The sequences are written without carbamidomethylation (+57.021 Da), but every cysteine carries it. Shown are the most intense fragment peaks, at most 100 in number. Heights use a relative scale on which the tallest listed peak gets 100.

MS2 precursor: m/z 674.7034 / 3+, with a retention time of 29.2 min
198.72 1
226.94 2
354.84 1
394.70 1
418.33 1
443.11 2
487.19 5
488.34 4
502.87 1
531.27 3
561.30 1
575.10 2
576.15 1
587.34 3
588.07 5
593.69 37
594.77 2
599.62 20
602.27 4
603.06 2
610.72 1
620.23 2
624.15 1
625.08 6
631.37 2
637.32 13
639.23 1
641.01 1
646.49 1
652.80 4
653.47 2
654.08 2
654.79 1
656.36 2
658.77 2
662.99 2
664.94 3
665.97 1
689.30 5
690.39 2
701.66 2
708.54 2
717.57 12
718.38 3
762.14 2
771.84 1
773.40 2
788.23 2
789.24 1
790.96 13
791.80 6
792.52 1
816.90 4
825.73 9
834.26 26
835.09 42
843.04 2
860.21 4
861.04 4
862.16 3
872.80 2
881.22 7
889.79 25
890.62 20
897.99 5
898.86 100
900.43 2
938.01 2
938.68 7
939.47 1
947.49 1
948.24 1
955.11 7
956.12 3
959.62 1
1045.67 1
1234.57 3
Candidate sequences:
1. LLQSFETAKSEVSAIRDK - almost certain
Chemical formula: C88H148N24O30
Error: +4.5 ppm
Share of listed intensity explained: 53%
Backbone bonds with an ion: 11 of 17
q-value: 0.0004
From protein: Phosphoenolpyruvate-protein phosphotransferase (C8U37_10192, A0A2T5IR09)
Taxon: Trichococcus patagoniensis
Precursor neutral mass: 2021.088 Da
Peak identities: 531.27 = y4, 599.62 = y16³⁺, 637.32 = y17³⁺, 652.80 = y12²⁺, 689.30 = y6, 690.39 = y6 isotope, 717.57 = y13²⁺, 790.96 = y14²⁺, 825.73 = y15-H2O²⁺ or y15-NH3²⁺, 834.26 = y15²⁺, 881.22 = b16²⁺, 889.79 = y16-H2O²⁺ or y16-NH3²⁺, 898.86 = y16²⁺, 938.68 = b17²⁺, 955.11 = y17²⁺, 1234.57 = b11

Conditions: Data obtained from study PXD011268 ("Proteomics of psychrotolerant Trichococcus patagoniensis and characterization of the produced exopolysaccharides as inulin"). The sample analysed here came from Trichococcus patagoniensis. Conditions of this sample: strain: DSM 18806T; material: cells; treatment: growth at 0 °C; extract: French press lysate, in-gel tryptic digest; fraction: gel slice b. Digestion of the proteins employed trypsin. Fragment spectra were generated by CID and measured on LTQ Orbitrap. The fragment scans are low resolution (about ±0.5 m/z).